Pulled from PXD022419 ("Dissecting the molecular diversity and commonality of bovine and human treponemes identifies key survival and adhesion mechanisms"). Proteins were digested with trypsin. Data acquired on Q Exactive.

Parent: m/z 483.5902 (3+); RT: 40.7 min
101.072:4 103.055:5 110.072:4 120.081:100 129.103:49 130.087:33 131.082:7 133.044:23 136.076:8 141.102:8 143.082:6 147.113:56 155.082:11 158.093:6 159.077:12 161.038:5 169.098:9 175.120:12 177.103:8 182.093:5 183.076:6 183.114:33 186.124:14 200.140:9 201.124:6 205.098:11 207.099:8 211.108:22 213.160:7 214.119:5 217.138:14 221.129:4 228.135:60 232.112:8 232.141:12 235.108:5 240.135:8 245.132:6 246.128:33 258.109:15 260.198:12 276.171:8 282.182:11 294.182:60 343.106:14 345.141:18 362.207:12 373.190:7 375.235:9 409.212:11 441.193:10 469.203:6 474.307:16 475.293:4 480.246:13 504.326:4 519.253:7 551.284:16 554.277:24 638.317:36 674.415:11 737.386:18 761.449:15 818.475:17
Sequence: no peptide assigned
Measured neutral mass: 1447.749 Da
Some peaks fit a peptide that may have been co-isolated: LNVSAADFK (2+, m/z 482.76): y1 147.113; b2 228.135; y2 294.182; y3 409.212; y4 480.246; y5 551.284; y6 638.317; y7 737.386